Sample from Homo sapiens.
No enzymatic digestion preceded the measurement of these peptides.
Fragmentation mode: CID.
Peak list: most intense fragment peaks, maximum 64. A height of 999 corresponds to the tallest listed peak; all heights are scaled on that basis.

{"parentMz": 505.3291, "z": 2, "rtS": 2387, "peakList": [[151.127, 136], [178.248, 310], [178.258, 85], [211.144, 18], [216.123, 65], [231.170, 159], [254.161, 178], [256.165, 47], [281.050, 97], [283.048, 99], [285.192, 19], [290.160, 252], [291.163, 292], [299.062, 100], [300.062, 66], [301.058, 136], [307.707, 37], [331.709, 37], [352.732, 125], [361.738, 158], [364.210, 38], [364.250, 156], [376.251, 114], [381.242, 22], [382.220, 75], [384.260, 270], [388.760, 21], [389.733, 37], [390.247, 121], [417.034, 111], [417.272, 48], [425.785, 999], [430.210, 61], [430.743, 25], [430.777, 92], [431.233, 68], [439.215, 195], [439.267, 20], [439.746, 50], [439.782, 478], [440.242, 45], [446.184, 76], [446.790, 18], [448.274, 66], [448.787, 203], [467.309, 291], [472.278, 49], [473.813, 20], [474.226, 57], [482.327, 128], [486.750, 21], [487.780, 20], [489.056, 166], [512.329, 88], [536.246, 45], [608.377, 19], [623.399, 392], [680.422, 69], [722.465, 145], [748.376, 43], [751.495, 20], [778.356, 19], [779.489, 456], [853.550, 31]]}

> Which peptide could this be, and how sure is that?
RPQLKGVVL (0.99)

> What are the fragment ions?
y2 at 231.17 | b2 at 254.16 | internal-GVV at 256.17 | internal-KGV at 285.19 | b6-H2O++ at 331.71 | b3-H2O at 364.21 | b7-H2O++ at 381.24 | b3 at 382.22 | internal-KGVV at 384.26 | b7++ at 390.25 | b8-H2O++ at 430.78 | b8++ at 439.78 | b5 at 623.40 | b6 at 680.42 | a7 at 751.50 | b7 at 779.49 | y8 at 853.55

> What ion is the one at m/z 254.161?
The ion b2 gives the peak at m/z 254.161; it corresponds to the first 2 residues (RP), charge 1+.

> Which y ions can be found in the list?
y2 and y8.

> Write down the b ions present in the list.
b2, b3, b5, b6, b7 and b8.